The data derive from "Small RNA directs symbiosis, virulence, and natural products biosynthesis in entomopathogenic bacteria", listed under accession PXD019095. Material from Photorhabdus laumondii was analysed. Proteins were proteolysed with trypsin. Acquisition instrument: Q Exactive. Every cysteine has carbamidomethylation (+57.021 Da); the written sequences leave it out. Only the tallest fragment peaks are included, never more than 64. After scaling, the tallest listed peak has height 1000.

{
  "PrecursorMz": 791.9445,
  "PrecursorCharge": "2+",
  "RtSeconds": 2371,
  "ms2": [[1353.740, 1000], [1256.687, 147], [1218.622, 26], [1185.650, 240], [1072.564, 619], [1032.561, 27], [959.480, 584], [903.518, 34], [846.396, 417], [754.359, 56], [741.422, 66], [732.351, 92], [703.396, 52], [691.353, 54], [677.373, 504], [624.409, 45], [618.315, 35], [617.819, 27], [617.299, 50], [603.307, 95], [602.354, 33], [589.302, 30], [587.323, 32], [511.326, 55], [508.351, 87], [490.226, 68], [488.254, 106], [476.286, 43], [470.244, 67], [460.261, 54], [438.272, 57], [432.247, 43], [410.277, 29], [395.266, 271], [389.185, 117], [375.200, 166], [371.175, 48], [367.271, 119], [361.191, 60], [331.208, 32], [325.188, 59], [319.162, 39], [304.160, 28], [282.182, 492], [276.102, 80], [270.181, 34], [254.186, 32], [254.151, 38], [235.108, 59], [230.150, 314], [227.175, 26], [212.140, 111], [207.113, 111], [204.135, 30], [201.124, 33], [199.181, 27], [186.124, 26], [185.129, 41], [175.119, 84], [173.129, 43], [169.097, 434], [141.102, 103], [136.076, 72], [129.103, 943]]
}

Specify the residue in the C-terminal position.
The residue is arginine (R).

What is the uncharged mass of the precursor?
Taking the proton mass 1.00728 off the m/z and then multiplying by 2 gives 1581.874 Da.

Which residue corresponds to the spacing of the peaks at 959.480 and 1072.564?
gap=113.084; residue=leucine or isoleucine (L/I); residue mass=113.084

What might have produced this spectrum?
TKPAIIINELDAER (99%)

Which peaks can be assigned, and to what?
141.102 internal PA-28
169.097 internal PA
175.119 y1
185.129 internal AI
199.181 internal II-28
212.140 b2-18
227.175 internal II
230.150 b2
282.182 internal PAI
304.160 y2
375.200 y3
395.266 internal PAII
410.277 internal KPAI
490.226 y4
508.351 internal PAIII
511.326 b5
603.307 y5
624.409 b6
677.373 y12(2+)
732.351 y6
741.422 y13(2+)
846.396 y7
959.480 y8
1072.564 y9
1185.650 y10
1256.687 y11
1353.740 y12

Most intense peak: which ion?
At m/z 1353.740 the ion is y12, which denotes the last 12 residues (PAIIINELDAER), charge 1+.

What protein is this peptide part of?
Regulator of nucleoside diphosphate kinase (rnk, A0A6L9JLE4), residues 2 to 15.

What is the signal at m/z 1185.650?
The ion at m/z 1185.650 is y10, corresponding to the last 10 residues (IIINELDAER), charge 1+.